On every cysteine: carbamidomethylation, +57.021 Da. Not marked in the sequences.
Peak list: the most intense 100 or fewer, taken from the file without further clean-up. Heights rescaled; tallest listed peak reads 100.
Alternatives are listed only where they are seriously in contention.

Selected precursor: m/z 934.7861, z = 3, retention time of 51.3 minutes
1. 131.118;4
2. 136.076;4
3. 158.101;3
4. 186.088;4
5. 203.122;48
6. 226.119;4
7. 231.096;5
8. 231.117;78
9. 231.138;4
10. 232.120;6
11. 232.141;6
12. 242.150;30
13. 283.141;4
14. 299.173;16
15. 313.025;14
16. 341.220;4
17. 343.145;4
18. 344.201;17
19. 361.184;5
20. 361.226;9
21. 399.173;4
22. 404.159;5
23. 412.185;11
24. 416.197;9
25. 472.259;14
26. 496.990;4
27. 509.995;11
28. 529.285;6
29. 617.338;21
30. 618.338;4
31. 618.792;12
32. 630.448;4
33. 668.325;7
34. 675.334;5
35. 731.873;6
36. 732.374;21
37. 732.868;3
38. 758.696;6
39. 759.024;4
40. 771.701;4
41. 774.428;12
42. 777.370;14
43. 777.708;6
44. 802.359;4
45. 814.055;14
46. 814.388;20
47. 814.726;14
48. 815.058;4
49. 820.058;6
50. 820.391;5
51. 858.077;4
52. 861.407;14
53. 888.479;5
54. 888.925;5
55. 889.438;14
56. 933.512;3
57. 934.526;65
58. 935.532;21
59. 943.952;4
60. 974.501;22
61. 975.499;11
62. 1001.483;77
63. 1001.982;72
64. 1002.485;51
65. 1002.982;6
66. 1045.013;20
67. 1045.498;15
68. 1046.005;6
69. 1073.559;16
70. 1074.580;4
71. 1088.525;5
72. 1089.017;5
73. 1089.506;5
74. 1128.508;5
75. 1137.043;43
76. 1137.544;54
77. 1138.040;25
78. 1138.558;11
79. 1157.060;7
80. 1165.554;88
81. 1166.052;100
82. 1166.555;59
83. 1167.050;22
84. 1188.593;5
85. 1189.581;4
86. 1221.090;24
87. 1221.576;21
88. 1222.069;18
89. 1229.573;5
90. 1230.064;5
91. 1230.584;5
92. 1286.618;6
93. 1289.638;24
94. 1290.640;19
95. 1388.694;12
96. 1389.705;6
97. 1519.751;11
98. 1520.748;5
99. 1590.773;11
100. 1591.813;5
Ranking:
1. MVIQGPSSPQGEAMVTDVLEDQKEGR via the M+1 peak - 90%
Molecular formula: C116H193N33O43S2
Theoretical neutral mass: 2800.3371 Da
Intensity explained: 72%
From protein: TP53-binding protein 1 (TP53BP1, Q12888)
Protein's organism: Homo sapiens
Neutral mass: 2801.336 Da (M+1 peak)
Order not shown by the fragments: M1-V2, P9-Q10, G11-E12, Q22-K23, G25-R26
Interpreted peaks: internal QG 186.088, a2 203.122, internal PQ 226.119, b2 231.117, b2 13C 232.120, y2 232.141, internal IQ 242.150, internal QGP 283.141, internal IQG 299.173, internal VIQ 341.220, b3 344.201, y3 361.184, internal PQGE 412.185, b4 472.259, b5 529.285, y5 617.338, y5 13C 618.338, y6 732.374, y23 3+ 820.058, y23 3+ 13C 820.391, y7 861.407, y16 2+ 888.925, y17-H2O 2+ 943.952, y8 974.501, y8 13C 975.499, y18 2+ 1001.483, y18 2+ 13C 1001.982, y18 2+ 13C2 1002.485, y18 2+ 13C3 1002.982, y19 2+ 1045.013, y9 1073.559, y20 2+ 1088.525, y21 2+ 1137.043, y21 2+ 13C 1137.544, y21 2+ 13C2 1138.040, y22 2+ 1165.554, y22 2+ 13C 1166.052, y22 2+ 13C2 1166.555, y22 2+ 13C3 1167.050, y10 1188.593, b23 2+ 1221.090, y23 2+ 1229.573, y23 2+ 13C 1230.064, y11 1289.638, y11 13C 1290.640, y12 1388.694, y12 13C 1389.705, y13 1519.751, y13 13C 1520.748, y14 1590.773

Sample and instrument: The sample was obtained from Homo sapiens. Digestion of the proteins employed trypsin. Fragment ions were generated by HCD.